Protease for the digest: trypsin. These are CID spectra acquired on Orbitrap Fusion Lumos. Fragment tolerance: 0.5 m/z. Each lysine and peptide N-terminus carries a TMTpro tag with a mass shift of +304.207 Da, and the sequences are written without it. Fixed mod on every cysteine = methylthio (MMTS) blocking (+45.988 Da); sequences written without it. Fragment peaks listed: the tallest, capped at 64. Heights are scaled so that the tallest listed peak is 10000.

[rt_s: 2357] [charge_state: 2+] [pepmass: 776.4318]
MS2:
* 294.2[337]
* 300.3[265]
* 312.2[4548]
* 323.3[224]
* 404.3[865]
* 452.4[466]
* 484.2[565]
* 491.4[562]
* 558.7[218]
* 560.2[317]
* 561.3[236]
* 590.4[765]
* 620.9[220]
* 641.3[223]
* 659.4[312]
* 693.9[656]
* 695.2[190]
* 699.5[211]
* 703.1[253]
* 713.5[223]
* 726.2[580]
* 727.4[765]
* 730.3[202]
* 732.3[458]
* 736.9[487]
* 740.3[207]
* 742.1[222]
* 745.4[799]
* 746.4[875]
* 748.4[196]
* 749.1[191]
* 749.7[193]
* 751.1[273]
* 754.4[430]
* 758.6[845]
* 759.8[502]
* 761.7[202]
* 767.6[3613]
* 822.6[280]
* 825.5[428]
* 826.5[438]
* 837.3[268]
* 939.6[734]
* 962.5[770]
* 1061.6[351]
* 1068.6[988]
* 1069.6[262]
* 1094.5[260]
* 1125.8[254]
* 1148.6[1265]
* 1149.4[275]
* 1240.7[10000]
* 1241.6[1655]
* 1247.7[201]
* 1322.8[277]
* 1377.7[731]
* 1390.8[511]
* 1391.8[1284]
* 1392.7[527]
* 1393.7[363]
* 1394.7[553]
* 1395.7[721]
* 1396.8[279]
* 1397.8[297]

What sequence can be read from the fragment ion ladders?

The uncharged mass of the precursor at m/z 776.4318 (2+) is 1550.849 Da.

Take water plus a proton (19.018) as the start and read the y series from the C-terminus:
y2 312.2: +293.2 = possibly H + R
y4 484.2: +172.0 = possibly A + T, or D + G
y(n) 825.5: +341.3 = a gap, left open
y(n) 962.5: +137.0 = H
y(n) 1061.6: +99.1 = V
y(n) 1148.6: +87.0 = S
How far from the last y ion to MH+? 403.3 = V with the terminal +304.21

b series read N-terminus first; origin at a proton (1.007):
b1 404.3: +403.3 = V with the terminal +304.21
b2 491.4: +87.1 = S
b3 590.4: +99.0 = V
b4 727.4: +137.0 = H
b5 826.5: +99.1 = V
b6 939.6: +113.1 = L/I
b7 1068.6: +129.0 = E
b8 1125.8: +57.2 = G
b9 1240.7: +114.9 = D
b10 1377.7: +137.0 = H
Taking water and the last b ion from MH+ leaves 156.1 = R

So the match is VSVHVIEGDHR, and its mass works out to 1550.849 Da. The masses do not tell L from I, so that choice is not read from the ladders.

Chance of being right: 0.99
Peak labels: [(312.2, "y2+"), (484.2, "y4+"), (825.5, "y7+"), (962.5, "y8+"), (1061.6, "y9+"), (1148.6, "y10+"), (404.3, "b1+"), (491.4, "b2+"), (590.4, "b3+"), (727.4, "b4+"), (826.5, "b5+"), (939.6, "b6+"), (1068.6, "b7+"), (1125.8, "b8+"), (1240.7, "b9+"), (1377.7, "b10+"), (294.2, "y2-H2O+"), (699.5, "a4+"), (767.6, "prec-H2O++"), (1069.6, "b7+ 13C"), (1149.4, "y10+ 13C"), (1241.6, "b9+ 13C")]